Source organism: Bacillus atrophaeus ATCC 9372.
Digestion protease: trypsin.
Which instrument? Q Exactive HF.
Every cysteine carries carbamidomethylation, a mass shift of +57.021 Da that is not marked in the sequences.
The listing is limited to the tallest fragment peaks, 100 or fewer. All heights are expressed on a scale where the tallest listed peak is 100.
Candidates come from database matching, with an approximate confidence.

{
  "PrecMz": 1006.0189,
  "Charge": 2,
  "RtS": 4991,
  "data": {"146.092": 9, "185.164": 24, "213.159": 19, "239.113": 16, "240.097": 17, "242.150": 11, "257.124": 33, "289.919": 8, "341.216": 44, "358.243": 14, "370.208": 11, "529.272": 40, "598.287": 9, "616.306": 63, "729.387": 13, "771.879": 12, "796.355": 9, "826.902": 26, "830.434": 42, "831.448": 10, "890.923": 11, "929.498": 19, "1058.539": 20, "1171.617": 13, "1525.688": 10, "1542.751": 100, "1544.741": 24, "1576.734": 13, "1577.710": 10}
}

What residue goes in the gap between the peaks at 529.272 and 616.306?
The step is 87.034; serine (S) has residue mass 87.032 and matches it.

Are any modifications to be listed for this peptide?
Nope.

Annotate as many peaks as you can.
185.164 → a2
213.159 → b2
242.150 → internal LQ
257.124 → internal QQ
341.216 → b3
370.208 → internal LQQ
529.272 → y5
598.287 → y6-H2O
616.306 → y6
729.387 → y7
771.879 → y14²⁺
826.902 → y15-H2O²⁺
830.434 → y8
890.923 → y16-H2O²⁺
929.498 → y9
1058.539 → y10
1171.617 → y11
1542.751 → y14

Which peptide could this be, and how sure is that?
VLQQPNCLEVTISPNGNK [confident]

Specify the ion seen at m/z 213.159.
The signal at m/z 213.159 corresponds to b2, namely the first 2 residues (VL), charge 1+.

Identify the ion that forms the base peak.
The signal at m/z 1542.751 is annotated y14: the last 14 residues (PNCLEVTISPNGNK), charge 1+.

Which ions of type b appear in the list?
b2 and b3.